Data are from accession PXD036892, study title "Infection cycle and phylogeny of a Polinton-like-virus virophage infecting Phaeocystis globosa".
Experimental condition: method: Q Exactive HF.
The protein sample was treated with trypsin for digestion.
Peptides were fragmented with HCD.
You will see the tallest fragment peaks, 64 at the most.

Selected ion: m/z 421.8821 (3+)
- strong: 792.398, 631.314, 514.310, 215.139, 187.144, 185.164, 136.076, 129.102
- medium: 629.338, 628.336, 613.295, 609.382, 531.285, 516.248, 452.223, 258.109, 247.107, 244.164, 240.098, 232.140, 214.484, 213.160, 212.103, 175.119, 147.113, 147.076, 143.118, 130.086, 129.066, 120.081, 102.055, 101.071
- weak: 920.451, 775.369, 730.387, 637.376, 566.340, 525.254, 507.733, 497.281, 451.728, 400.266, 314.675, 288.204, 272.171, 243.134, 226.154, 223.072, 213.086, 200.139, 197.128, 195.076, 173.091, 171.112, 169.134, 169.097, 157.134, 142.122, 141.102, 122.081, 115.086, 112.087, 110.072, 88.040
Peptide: TLEQYDNRPK, 99%
Modified residues: none
Chemical formula: C54H86N16O19
Calculated monoisotopic mass: 1262.6255 Da
Precursor error: -0.8 ppm
Matched intensity: 62%
Bonds covered: 8 of 9
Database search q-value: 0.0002
Measured neutral mass: 1262.624 Da
Identified fragments:
88.04	D immonium
101.07	Q immonium
102.06	E immonium
112.09	R-17 immonium
129.10	y1-18
130.09	y1-17
136.08	Y immonium
147.11	y1
187.14	a2
197.13	b2-18
215.14	b2
226.15	y2-18
240.10	internal-EQ-18
243.13	internal-LE
244.16	y2
258.11	internal-EQ
400.27	y3
451.73	y7-18^2
452.22	y7-17^2
497.28	y4-17
514.31	y4
516.25	y8-18^2
525.25	y8^2
629.34	y5
775.37	y6-17
792.40	y6
920.45	y7